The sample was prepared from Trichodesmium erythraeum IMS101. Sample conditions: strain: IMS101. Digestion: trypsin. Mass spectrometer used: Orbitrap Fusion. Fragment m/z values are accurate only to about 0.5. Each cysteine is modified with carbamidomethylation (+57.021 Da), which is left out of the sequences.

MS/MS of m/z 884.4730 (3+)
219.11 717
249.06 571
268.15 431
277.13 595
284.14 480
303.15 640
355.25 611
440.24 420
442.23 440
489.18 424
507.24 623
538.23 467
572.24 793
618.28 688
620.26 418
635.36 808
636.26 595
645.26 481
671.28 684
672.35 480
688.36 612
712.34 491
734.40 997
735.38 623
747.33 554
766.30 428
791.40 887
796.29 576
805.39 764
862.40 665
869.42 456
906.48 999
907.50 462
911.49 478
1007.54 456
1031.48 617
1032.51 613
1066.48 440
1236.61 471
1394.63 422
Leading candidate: YLSQAGIQLGILSADNTTAVQNFVK - 90%
Formula: C118H191N31O38
Explained intensity: 40%
Cleavages seen: 12 of 24
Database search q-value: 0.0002
Organism: Trichodesmium erythraeum
Order not shown by the fragments: Y1-L2, S3-G6, I7-G10, S13-A14, N22-K25
Marked peaks:
219.11 717 ?
249.06 571 a2
268.15 431 ?
277.13 595 b2
284.14 480 ?
303.15 640 ?
355.25 611 ?
440.24 420 ?
442.23 440 ?
489.18 424 ?
507.24 623 y4
538.23 467 ?
572.24 793 ?
618.28 688 ?
620.26 418 b6
635.36 808 y5
636.26 595 ?
645.26 481 ?
671.28 684 ?
672.35 480 ?
688.36 612 ?
712.34 491 ?
734.40 997 y6
735.38 623 y6+i
747.33 554 ?
766.30 428 b15(2+)
791.40 887 ?
796.29 576 ?
805.39 764 y7
862.40 665 ?
869.42 456 ?
906.48 999 y8
907.50 462 y8+i
911.49 478 ?
1007.54 456 y9
1031.48 617 b10
1032.51 613 ?
1066.48 440 ?
1236.61 471 y11
1394.63 422 y13